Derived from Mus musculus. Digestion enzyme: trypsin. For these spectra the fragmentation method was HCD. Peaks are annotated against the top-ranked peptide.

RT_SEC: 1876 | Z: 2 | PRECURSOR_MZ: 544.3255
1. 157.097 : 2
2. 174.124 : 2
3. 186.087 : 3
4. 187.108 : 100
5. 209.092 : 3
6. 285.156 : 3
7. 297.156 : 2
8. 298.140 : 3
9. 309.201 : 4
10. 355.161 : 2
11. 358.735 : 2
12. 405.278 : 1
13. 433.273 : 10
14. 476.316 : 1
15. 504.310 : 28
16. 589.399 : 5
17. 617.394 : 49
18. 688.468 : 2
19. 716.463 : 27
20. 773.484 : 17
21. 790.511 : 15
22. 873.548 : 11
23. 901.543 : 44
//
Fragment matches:
ion	m/z
y2 +PA	187.11
b1 +[TMTpro]-Q	433.27
b2 +A	504.31
b3 +L	617.39
b4 +V	716.46
b5 +G	773.48
b6 +Q	901.54
y3-H2O	297.16
y3-NH3	298.14
y4-NH3	355.16
a1	405.28
a2	476.32
a3	589.40
a4	688.47
a6	873.55
internal-VG	157.10
internal-GQ	186.09
internal-VGQ	285.16
Shortlist:
1. [TMTpro]-QALVGQPA	99%
Modifications: a TMTpro tag on the N-terminus; Elemental formula: C42[13C]7H83N11[15N]2O14; Theoretical neutral mass: 1086.6358 Da; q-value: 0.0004; From protein: Tripartite motif-containing protein 3 (Trim3, Q9R1R2); Species: Mus musculus; Cleavage: one end was not made by the enzyme; Order not fixed by the main ion series: P7-A8